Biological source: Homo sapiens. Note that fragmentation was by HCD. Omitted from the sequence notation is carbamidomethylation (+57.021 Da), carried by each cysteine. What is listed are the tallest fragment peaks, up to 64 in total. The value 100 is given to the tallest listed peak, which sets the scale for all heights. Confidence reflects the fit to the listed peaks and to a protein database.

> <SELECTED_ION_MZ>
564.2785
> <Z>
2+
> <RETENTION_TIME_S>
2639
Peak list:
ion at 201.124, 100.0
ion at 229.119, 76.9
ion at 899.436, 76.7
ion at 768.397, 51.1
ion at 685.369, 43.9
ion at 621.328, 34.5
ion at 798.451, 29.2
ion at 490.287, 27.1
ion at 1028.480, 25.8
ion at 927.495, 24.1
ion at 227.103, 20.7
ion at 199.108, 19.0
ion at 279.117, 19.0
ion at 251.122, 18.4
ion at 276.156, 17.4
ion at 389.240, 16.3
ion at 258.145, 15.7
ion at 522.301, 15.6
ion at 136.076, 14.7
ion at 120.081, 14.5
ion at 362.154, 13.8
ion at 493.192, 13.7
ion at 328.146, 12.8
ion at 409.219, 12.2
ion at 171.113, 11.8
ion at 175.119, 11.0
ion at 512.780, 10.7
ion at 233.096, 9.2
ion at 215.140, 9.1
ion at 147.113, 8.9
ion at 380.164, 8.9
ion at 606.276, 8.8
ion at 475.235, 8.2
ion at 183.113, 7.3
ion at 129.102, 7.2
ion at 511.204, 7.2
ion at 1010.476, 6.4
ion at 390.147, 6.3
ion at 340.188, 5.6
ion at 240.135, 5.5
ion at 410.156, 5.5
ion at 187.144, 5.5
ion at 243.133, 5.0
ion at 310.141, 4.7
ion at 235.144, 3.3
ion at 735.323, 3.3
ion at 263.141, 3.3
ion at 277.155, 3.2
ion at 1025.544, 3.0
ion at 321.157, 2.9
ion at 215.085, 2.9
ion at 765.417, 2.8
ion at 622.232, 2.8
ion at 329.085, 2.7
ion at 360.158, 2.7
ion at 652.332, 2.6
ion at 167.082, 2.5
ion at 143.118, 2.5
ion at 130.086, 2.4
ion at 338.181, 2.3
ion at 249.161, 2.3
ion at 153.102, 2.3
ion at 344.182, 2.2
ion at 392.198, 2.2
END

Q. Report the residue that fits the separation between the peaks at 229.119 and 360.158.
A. The residue mass of methionine (M) is 131.040, which matches the gap of 131.039.

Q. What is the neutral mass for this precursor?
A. 1126.542 Da, calculated as (m/z − 1.00728) × 2.

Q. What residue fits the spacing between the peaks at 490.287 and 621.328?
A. The gap equals 131.041 and corresponds to methionine (M), which has a residue mass of 131.040.

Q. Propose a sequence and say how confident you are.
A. VEMFMTIEK
Posterior probability: 0.99

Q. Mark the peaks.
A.
* 147.113 = y1
* 276.156 = y2
* 389.240 = y3
* 490.287 = y4
* 621.328 = y5
* 768.397 = y6
* 899.436 = y7
* 1028.480 = y8
* 229.119 = b2
* 360.158 = b3
* 129.102 = y1-H2O
* 130.086 = y1-NH3
* 258.145 = y2-H2O
* 1010.476 = y8-H2O
* 201.124 = a2
* 187.144 = int. TI-CO
* 215.085 = int. MT-H2O
* 215.140 = int. TI
* 233.096 = int. MT
* 243.133 = int. IE
* 251.122 = int. MF-CO
* 279.117 = int. MF
* 344.182 = int. TIE
* 362.154 = int. FMT-H2O
* 380.164 = int. FMT
* 410.156 = int. MFM
* 511.204 = int. MFMT
* 120.081 = imm(F)
Probably mixed in: TPEIYLAYR, charge 2, m/z 563.30; its peaks: y1 175.119, b2 199.108, y2 338.181, y3 409.219, y4 522.301, y5 685.369, y6 798.451, y7 927.495